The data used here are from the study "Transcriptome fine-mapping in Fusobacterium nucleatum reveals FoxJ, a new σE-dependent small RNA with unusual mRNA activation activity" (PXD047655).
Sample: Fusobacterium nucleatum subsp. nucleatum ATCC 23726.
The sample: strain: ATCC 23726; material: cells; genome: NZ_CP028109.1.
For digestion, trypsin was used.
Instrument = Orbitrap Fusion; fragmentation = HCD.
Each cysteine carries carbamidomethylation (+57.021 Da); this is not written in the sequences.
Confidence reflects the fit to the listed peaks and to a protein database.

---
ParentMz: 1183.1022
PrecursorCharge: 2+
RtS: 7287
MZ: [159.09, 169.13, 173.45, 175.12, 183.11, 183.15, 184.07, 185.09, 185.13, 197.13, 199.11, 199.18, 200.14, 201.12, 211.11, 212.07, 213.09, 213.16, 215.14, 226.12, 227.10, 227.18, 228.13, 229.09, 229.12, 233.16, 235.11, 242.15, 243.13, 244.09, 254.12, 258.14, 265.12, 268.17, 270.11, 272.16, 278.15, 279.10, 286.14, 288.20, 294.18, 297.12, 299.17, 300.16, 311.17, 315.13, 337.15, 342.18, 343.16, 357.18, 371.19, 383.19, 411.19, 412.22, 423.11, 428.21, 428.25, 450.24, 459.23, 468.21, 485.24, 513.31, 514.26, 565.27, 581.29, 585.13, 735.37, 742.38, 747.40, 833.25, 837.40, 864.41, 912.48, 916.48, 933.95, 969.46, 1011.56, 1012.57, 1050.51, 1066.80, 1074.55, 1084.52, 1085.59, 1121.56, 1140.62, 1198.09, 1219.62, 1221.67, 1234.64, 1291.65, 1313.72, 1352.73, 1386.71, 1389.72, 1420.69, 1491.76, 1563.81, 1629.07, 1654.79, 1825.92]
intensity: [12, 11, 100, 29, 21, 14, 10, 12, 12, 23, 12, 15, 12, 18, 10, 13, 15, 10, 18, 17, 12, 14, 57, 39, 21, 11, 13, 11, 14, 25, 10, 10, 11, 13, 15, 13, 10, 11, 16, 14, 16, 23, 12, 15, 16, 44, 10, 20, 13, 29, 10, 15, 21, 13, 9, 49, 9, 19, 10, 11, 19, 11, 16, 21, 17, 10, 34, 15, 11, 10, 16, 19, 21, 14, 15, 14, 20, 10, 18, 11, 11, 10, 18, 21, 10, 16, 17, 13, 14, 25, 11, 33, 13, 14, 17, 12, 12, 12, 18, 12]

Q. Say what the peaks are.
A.
  278.15 y2
  450.24 y4
  565.27 y5
  735.37 y7
  864.41 y8
  1050.51 y10
  1121.56 y11
  1234.64 y12
  1291.65 y13
  1420.69 y14
  1654.79 y16
  228.13 b2
  357.18 b3
  428.21 b4
  1074.55 b10
  211.11 b2-17
  411.19 b4-17
  581.29 b6-17
  200.14 a2
  242.15 internal AIG
  258.14 internal ASV
  272.16 internal IAS
  286.14 internal VEG
  297.12 internal NEA-18
  300.16 internal EGI
  315.13 internal NEA
  371.19 internal EAIG

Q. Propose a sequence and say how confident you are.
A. INEAIGIYAEGIASVEGIDTAMK (0.98)

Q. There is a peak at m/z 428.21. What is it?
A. The signal at m/z 428.21 corresponds to b4, namely the first 4 residues (INEA), charge 1+.

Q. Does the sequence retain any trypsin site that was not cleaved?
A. No.